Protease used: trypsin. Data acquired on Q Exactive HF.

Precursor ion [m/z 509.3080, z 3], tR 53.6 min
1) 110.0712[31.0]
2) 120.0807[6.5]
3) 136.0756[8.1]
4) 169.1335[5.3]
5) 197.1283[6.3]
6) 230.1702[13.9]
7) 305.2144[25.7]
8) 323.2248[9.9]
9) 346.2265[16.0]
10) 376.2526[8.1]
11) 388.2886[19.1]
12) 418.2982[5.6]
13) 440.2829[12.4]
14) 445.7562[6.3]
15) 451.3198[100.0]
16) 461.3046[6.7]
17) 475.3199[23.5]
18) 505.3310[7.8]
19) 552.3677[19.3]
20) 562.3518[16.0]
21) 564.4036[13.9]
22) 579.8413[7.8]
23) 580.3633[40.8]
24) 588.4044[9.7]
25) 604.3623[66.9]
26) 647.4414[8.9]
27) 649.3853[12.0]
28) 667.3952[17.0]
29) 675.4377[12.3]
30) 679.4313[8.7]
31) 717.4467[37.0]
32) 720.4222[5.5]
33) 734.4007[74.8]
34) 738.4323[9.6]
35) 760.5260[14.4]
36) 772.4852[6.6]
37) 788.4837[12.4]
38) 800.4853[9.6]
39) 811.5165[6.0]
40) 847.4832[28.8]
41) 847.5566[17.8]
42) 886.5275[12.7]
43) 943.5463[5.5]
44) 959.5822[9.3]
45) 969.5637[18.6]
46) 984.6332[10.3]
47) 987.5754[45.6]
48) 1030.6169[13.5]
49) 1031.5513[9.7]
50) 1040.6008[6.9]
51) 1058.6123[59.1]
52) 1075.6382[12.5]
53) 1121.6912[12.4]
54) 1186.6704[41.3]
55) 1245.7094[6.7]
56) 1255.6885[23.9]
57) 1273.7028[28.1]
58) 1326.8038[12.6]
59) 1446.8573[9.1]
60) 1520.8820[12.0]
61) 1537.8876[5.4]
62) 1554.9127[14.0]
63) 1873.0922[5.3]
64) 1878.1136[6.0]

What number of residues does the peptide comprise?
9 amino acid residues.

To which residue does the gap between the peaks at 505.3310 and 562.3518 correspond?
Spacing 57.0208 -> glycine (G), residue mass 57.0215.

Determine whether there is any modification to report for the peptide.
Modified: yes (a TMTpro tag on the N-terminus and a TMTpro tag on K9).

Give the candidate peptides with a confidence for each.
[TMTpro]-TVGGDLVEK[TMTpro]
Assignment confidence: 0.99

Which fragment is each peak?
305.2144	tag ion
451.3198	y1+
505.3310	b2+
562.3518	b3+
580.3633	y2+
679.4313	y3+
734.4007	b5+
847.4832	b6+

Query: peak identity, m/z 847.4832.
For m/z 847.4832, the assignment is b6+: the first 6 residues (TVGGDL), charge 1+.